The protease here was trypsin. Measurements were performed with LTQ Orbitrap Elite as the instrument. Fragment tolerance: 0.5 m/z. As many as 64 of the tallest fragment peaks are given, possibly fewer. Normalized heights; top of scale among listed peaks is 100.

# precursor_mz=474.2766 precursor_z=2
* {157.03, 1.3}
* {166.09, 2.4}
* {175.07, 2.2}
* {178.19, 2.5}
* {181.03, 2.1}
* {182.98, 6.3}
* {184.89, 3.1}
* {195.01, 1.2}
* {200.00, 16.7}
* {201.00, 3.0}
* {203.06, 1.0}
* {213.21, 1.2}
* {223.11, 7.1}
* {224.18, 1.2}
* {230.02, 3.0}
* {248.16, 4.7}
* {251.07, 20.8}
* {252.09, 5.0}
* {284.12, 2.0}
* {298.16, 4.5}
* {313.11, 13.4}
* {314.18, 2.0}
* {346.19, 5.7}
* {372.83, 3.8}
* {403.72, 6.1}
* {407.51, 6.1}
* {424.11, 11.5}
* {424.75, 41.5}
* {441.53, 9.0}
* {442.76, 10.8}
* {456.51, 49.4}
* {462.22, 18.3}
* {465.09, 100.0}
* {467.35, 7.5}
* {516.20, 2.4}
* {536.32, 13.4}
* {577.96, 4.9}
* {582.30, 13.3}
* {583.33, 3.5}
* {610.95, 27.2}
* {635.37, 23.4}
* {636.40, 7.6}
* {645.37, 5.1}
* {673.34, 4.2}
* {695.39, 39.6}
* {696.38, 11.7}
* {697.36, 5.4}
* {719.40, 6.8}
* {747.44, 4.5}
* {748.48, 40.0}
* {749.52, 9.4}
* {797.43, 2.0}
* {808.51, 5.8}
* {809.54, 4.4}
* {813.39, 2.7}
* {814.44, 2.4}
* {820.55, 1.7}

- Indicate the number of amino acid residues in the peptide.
  8 residues.

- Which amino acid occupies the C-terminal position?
  K, that is, lysine.

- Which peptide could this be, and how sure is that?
  AQLVEQQK[Label:2H(4)] (confident)

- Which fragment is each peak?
  * 536.32 = y4
* 635.37 = y5
* 748.48 = y6
* 200.00 = b2
* 313.11 = b3
* 797.43 = b7
* 182.98 = b2-17
* 465.09 = p-18^2
* 636.40 = y5 iso1
* 749.52 = y6 iso1

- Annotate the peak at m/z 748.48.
  mz=748.48; ion=y6; description=the last 6 residues (LVEQQK), charge 1+